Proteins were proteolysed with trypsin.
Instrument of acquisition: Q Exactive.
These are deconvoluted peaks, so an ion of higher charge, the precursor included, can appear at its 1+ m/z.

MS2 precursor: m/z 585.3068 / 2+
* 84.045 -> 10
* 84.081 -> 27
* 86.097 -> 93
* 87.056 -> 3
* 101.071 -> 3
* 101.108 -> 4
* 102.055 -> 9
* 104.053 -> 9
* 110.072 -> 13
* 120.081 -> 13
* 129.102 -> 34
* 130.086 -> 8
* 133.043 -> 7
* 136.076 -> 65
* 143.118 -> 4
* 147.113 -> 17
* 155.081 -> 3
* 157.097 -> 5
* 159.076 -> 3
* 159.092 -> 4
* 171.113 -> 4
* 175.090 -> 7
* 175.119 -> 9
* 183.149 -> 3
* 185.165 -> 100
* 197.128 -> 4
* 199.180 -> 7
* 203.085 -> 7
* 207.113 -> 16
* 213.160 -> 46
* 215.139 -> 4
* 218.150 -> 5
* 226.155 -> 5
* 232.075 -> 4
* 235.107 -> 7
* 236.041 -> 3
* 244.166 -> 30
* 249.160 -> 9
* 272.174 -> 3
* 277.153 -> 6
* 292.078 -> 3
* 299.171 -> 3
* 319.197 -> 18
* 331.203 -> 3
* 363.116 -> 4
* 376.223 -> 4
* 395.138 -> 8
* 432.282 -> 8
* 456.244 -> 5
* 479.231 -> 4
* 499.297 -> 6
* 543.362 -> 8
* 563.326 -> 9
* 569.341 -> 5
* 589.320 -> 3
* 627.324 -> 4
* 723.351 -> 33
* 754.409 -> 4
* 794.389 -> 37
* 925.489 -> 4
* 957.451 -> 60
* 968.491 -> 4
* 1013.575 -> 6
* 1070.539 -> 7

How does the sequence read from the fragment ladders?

At charge 2+, a precursor m/z of 585.3068 gives a neutral mass of 1168.599 Da.

The y series is read from the C-terminus and starts from water plus a proton (19.018):
y1 147.113: +128.095 = K
y2 218.150: +71.037 = A
y3 319.197: +101.047 = T
y4 432.282: +113.085 = L/I
y5 563.326: +131.044 = M
y6 723.351: +160.025 = C(+57.02)
y7 794.389: +71.038 = A
y8 957.451: +163.062 = Y
y9 1070.539: +113.088 = L/I
MH+ minus the last y ion: 99.07 = V

In the b series, reading runs from the N-terminus and begins at a proton (1.007):
b2 213.160: +212.153 = a gap, perhaps L/I + V
b3 376.223: +163.063 = Y

Peptide: VLYAC[Carbamidomethyl]MLTAK | calculated mass: 1168.598 Da. The mass differences alone cannot distinguish L from I.

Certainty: 0.99
Peak labels:
m/z 84.081: Imm-K-NH3
m/z 86.097: Imm-L/I
m/z 101.108: Imm-K
m/z 104.053: Imm-M
m/z 129.102: y1-H2O
m/z 130.086: y1-NH3
m/z 133.043: Imm-C(cam)
m/z 136.076: Imm-Y
m/z 147.113: y1
m/z 185.165: a2
m/z 197.128: int. LT-H2O
m/z 207.113: int. YA-CO
m/z 213.160: b2
m/z 215.139: int. LT
m/z 218.150: y2
m/z 232.075: int. AC[Carbamidomethyl]
m/z 235.107: int. YA
m/z 249.160: int. LY-CO
m/z 277.153: int. LY
m/z 292.078: int. C[Carbamidomethyl]M
m/z 319.197: y3
m/z 363.116: int. AC[Carbamidomethyl]M
m/z 376.223: b3
m/z 395.138: int. YAC[Carbamidomethyl]
m/z 432.282: y4
m/z 479.231: y8++
m/z 563.326: y5
m/z 723.351: y6
m/z 794.389: y7
m/z 957.451: y8
m/z 1070.539: y9